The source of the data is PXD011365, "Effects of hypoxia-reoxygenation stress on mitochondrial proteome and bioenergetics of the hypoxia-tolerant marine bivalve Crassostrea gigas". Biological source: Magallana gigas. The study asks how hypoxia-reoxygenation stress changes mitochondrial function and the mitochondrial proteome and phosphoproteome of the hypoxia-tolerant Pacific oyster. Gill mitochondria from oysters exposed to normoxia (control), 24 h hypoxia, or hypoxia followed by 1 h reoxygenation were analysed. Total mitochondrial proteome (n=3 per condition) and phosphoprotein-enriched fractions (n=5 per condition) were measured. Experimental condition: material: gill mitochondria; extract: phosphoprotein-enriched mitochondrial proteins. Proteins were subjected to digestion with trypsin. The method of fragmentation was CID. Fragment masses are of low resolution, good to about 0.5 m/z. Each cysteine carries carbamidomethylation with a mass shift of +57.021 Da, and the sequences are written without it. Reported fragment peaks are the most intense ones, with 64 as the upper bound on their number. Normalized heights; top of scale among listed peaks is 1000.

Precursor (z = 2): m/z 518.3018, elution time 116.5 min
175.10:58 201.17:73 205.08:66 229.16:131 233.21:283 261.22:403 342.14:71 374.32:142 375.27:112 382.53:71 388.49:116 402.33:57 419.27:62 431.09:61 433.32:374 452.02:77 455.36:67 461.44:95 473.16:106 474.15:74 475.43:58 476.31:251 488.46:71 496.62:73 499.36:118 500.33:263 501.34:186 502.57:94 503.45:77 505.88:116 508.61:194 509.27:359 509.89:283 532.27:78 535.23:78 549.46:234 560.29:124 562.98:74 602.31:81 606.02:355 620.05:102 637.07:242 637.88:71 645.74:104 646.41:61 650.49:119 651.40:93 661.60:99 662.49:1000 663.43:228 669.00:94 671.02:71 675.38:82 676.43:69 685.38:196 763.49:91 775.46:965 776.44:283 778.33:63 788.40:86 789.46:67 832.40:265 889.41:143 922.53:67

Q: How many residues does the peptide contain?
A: It contains 8 residues.

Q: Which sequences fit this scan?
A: IFLWTSLR (prob. 99%)

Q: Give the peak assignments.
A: 175.10 = y1; 233.21 = a2; 261.22 = b2; 374.32 = b3; 375.27 = y3; 388.49 = y6++; 476.31 = y4; 509.27 = prec-H2O++; 560.29 = b4; 662.49 = y5; 663.43 = y5 iso1; 775.46 = y6; 776.44 = y6 iso1; 922.53 = y7

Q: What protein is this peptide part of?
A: Neural/ectodermal development factor IMP-L2 (CGI_10012826, K1PWM6), residues 174 to 181 (other genes whose proteins hold it: 5).

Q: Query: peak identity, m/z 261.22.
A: The ion b2 accounts for m/z 261.22: the first 2 residues (IF), charge 1+.